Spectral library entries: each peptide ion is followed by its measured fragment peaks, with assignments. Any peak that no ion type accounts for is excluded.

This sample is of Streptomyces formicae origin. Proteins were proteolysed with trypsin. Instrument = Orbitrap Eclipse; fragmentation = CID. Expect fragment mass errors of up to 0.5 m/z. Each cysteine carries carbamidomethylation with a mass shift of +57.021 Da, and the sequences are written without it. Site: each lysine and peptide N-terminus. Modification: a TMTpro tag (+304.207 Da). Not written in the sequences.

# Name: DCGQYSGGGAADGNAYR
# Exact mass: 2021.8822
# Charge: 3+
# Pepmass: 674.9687
# m/e,int,ion
338.18,21,y2
409.21,10,y3
419.21,3,y8++
420.22,9,b1
447.75,5,y9++
464.70,28,b5++
476.14,8,y10++
504.70,10,y11++
508.19,28,b6++
523.24,10,y4
548.22,12,y12++
565.24,20,b8++
580.25,38,y5 or b2
593.65,74,b9++
620.24,10,b10-H2O++ or b3-NH3
629.27,100,b10++
637.35,6,b3
664.80,26,b11++
695.31,56,y6
696.25,12,y6 iso1
722.26,12,y15++ or b12++
765.39,46,b4
766.34,84,y7
767.38,18,y7 iso1
837.40,16,y8
838.35,5,y8 iso1
843.37,50,b15++
894.39,18,y9
895.43,5,y9 iso1
924.82,16,b16++
928.43,35,b5
929.39,11,b5 iso1
951.39,18,y10
952.22,3,y10 iso1
997.44,3,b6-H2O
1008.41,17,y11
1009.44,7,y11 iso1
1015.40,15,b6
1016.46,4,b6 iso1
1072.48,8,b7
1073.56,3,b7 iso1
1077.49,3,y12-H2O
1095.52,12,y12
1096.43,5,y12 iso1
1129.52,6,b8
Match probability: 99%

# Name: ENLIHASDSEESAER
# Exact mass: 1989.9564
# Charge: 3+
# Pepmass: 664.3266
# m/e,int,ion
434.24,8,b1
456.26,84,b5++
491.80,52,b6++
535.29,16,b7++
548.28,21,b2
549.14,2,b2 iso1
591.28,8,y5
592.28,2,y5 iso1
592.87,31,b8++
600.25,15,y11-H2O++
609.24,85,y11++
633.43,23,a3
636.39,5,b9++
720.38,6,y6
765.38,14,b11++
774.51,100,b4
775.44,25,b4 iso1
779.29,2,y14++
807.34,28,y7
808.30,6,y7 iso1
908.84,12,b14++
922.40,20,y8
923.28,4,y8 iso1
991.44,5,y9-H2O
1009.49,71,y9
1010.42,21,y9 iso1
1080.46,67,y10
1081.43,18,y10 iso1
1217.53,25,y11
1218.51,10,y11 iso1
Match probability: 99%

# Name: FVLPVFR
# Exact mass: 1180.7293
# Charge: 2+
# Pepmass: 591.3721
# m/e,int,ion
175.09,11,y1
305.15,27,y2-NH3
322.22,4,y2
404.21,4,y3-NH3
452.29,51,b1
501.31,20,y4-NH3
518.32,25,y4
551.33,34,b2
582.49,45,prec-H2O++
631.38,23,y5
632.48,3,y5 iso1
664.47,100,b3
665.41,8,b3 iso1
730.46,55,y6
731.31,4,y6 iso1
860.55,58,b5
861.74,3,b5 iso1
1007.67,49,b6
1008.53,6,b6 iso1
Match probability: 98%